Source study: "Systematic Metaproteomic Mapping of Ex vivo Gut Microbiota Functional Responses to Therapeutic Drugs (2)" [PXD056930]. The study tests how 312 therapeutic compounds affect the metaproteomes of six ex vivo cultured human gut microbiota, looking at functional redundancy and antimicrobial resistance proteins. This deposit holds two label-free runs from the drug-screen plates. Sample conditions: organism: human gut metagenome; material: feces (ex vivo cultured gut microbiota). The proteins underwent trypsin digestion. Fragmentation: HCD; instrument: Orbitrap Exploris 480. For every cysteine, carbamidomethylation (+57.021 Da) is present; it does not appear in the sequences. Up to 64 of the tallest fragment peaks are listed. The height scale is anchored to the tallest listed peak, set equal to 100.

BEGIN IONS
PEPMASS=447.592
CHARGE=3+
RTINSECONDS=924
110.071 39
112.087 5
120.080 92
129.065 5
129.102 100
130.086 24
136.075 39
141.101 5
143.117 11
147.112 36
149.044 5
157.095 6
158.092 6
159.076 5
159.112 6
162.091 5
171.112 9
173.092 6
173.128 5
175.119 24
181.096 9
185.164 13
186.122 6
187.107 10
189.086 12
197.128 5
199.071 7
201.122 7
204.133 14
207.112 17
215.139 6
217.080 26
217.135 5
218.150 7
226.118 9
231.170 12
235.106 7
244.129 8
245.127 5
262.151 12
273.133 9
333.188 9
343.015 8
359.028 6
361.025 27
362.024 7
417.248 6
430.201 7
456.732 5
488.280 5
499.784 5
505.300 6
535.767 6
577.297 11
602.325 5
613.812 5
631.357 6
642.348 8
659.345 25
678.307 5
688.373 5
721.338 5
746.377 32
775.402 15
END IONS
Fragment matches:
y1 +K	147.112
y2 +G	204.133
y3²⁺ +I	159.112
y5 +TS	505.300
y6 +H	642.348
y10²⁺	499.784
b5²⁺	244.129
y1-H2O	129.102
y1-NH3	130.086
y2-H2O	186.122
a2	187.107
H immonium	110.071
Peptide call: VDKSGIVHTSIGK - very high
Modified residues: none | Chemical formula: C58H101N17O19 | Monoisotopic mass: 1339.7460 Da | Backbone bonds with an ion: 7 of 12 | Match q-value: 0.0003 | Residues the ladder does not order: V1-K3, S4-G5, I6-V7, T9-S10